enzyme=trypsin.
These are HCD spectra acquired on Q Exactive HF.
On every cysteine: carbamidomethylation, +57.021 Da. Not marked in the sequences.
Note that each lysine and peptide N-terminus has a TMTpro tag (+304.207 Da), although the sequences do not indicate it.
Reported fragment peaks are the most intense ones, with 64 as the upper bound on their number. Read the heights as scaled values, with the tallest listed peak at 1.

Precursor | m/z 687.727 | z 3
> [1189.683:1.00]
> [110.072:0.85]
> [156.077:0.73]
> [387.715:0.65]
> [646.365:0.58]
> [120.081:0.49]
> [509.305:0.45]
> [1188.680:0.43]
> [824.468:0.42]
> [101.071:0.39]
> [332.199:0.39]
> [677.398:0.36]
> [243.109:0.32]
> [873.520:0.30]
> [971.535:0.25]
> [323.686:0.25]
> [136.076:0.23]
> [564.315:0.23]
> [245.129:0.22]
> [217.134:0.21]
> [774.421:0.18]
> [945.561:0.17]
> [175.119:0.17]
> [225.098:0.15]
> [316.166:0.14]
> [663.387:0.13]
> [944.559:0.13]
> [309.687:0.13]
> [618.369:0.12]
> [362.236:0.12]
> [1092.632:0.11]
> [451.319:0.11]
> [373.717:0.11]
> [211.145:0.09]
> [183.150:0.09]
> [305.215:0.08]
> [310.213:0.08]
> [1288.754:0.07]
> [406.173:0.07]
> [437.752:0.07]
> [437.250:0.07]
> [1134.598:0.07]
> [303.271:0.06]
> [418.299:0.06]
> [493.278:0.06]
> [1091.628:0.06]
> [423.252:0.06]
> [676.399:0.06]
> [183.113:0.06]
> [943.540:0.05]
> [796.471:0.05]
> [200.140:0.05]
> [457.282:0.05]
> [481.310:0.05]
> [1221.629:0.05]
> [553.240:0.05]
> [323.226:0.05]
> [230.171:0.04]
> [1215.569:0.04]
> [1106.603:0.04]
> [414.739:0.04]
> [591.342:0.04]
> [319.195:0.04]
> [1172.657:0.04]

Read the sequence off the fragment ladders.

Neutral precursor mass: 2060.159 Da, from m/z 687.727 at charge 3+.

y series from the C-terminal end, starting value H2O + H+ (19.018):
y1 175.119: +156.101 = R
y 564.315: +389.196 = a gap (residues unknown)
y 663.387: +99.072 = V
y 873.520: +210.133 = a mass that would fit L/I + P
y 944.559: +71.039 = A
y 1091.628: +147.069 = F
y 1188.680: +97.052 = P
From the final y ion to the whole peptide (MH+): 872.49 = a gap (residues unknown)

b-ion ladder, read starting at the N-terminus, from a single proton (1.007):
b1 362.236: +361.229 = G with the terminal +304.21
b2 509.305: +147.069 = F
b3 646.365: +137.060 = H
b4 774.421: +128.056 = Q

b 774.421 plus y 1188.680 differs from the neutral mass plus two protons by 99.07 = V

Reading, N- to C-terminus: GFHQVPFA[gap 210.133]V[gap 389.196]R (unresolved stretches are given as masses).

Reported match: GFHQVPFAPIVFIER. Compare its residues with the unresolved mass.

210.133 Da is PI, whose residues add up to 210.137.
389.196 Da is FIE, whose residues add up to 389.195.
Peptide mass: 2060.153 Da (calculated).

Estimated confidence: almost certain
Assigned peaks:
Imm-Q	101.071
Imm-H	110.072
Imm-F	120.081
y1	175.119
int(PI-28)	183.150
int(PI)	211.145
int(PF-28)	217.134
int(PF)	245.129
intact tag	305.215
int(PIV)	310.213
int(PFA)	316.166
b3^2	323.686
y5^2	332.199
b1	362.236
b4^2	387.715
b5^2	437.250
b5^2 13C	437.752
int(PIVF)	457.282
a2	481.310
b2	509.305
y4	564.315
a3	618.369
b3	646.365
y5	663.387
b4	774.421
y7	873.520
y8	944.559
y9	1091.628
y10	1188.680